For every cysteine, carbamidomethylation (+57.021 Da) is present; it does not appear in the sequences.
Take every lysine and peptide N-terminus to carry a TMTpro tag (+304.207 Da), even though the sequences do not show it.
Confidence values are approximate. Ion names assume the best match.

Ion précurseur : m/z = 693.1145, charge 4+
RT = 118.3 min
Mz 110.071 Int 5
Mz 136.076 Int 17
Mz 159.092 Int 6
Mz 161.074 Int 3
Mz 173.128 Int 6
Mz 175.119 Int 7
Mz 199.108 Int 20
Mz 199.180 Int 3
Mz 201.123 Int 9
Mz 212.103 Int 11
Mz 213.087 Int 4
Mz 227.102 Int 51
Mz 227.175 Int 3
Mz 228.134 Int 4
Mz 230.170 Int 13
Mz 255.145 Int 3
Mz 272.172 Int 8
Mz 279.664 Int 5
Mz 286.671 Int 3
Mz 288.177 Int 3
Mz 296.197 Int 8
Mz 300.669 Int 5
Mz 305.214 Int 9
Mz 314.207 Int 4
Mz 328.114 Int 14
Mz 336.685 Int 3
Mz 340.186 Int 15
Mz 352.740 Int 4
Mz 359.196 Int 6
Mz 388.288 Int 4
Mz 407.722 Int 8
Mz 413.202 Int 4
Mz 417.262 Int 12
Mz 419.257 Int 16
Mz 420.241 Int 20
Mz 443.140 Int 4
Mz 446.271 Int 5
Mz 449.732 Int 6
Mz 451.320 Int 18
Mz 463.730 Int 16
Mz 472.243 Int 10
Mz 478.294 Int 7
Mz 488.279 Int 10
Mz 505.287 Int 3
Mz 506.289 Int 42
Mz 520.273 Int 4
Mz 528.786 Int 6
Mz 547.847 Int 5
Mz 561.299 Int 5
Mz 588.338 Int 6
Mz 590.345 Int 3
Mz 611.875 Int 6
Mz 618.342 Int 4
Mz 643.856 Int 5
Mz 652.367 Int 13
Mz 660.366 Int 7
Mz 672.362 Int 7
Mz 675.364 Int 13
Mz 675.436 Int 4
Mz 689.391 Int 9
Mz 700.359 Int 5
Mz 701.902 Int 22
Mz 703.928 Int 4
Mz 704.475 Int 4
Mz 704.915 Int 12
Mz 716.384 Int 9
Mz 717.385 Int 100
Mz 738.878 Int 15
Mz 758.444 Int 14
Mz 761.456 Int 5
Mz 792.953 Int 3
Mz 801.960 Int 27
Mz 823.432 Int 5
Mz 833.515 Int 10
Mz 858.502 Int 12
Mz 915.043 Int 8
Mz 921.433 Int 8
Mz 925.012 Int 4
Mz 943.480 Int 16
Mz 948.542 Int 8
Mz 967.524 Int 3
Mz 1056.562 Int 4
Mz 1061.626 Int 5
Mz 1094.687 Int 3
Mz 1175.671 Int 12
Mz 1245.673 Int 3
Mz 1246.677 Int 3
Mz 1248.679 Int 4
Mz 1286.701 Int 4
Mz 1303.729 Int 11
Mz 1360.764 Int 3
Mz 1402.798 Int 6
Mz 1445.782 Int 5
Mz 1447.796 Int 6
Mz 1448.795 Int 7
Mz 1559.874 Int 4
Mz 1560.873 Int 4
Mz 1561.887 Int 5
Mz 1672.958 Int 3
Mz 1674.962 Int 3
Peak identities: y1 (175.119); y7 (1094.687); y7^2 (547.847); y8^2 (611.875); y9^2 (704.915); y10^2 (761.456); y13^2 (925.012); b1 (420.241); b3 (618.342); b4 (675.364); b6 (921.433); a3 (590.345); immonium W (159.092); intact tag (305.214)
Top candidate: DPTGMDPDDIWQLSSSLKR
Estimated confidence: high, 90%
PTMs: only the fixed ones
Chemical formula: C108[13C]14H195N27[15N]4O39S
Precursor error: -0.4 ppm
Share of listed intensity explained: 11%
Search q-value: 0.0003
Protein: Signal peptidase complex subunit 2 (SPCS2, Q15005)
Observed mass: 2768.429 Da
Another precursor seems to contribute: FVDGLMIHSGDPVNYYVDTAVR (4+), giving y4 (446.271); y5 (561.299); y6 (660.366); y7 (823.432); b6 (967.524)

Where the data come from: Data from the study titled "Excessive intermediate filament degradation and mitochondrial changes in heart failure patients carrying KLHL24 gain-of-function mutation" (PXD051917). Sampled organism(s): Homo sapiens. Cleaved with trypsin. Instrument = Orbitrap Exploris 480; fragmentation = HCD.